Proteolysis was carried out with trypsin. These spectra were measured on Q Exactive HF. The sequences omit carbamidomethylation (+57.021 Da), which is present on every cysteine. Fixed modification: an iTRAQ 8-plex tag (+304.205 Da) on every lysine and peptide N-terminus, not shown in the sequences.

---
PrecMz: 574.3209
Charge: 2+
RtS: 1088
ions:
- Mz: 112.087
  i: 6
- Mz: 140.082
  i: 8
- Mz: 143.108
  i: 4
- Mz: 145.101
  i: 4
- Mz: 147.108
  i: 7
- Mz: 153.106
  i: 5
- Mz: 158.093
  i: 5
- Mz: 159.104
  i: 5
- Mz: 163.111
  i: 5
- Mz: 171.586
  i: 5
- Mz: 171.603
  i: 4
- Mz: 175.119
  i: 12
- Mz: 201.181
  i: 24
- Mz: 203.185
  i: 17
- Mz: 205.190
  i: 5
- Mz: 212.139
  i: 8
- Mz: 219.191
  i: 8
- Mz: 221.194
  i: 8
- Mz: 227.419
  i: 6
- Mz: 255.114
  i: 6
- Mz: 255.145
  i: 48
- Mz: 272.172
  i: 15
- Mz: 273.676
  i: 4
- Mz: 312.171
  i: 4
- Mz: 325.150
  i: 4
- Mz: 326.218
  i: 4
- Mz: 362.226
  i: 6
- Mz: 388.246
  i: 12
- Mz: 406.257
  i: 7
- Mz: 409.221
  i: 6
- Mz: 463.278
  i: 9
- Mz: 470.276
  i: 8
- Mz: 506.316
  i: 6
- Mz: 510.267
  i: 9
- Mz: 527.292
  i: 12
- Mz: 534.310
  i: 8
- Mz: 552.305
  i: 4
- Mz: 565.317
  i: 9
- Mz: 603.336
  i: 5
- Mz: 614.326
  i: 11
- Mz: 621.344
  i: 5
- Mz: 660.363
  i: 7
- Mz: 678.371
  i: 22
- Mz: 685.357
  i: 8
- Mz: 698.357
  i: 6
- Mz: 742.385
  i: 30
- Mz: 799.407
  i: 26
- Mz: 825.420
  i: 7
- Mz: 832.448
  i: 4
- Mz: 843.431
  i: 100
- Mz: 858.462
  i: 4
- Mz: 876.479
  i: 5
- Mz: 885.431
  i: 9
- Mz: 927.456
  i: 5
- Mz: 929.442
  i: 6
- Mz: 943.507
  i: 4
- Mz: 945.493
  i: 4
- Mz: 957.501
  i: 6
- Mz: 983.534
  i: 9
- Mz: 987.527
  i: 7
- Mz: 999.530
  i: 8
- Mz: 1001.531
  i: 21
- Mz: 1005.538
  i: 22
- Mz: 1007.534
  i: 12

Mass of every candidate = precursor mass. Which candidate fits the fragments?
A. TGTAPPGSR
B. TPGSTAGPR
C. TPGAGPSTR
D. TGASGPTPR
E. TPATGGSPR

Option D. Matched b and y ions by option: 5 for A, 5 for B, 3 for C, 13 for D and 5 for E.

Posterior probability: 99%
What each peak is: 175.119 [y1] | 272.172 [y2] | 470.276 [y4] | 527.292 [y5] | 614.326 [y6] | 685.357 [y7] | 742.385 [y8] | 406.257 [b1] | 463.278 [b2] | 534.310 [b3] | 621.344 [b4] | 678.371 [b5] | 876.479 [b7] | 158.093 [y1-NH3] | 255.145 [y2-NH3] | 510.267 [y5-NH3] | 603.336 [b4-H2O] | 660.363 [b5-H2O] | 858.462 [b7-H2O] | 506.316 [a3] | 565.317 [p-H2O++] | 112.087 [immonium R-NH3]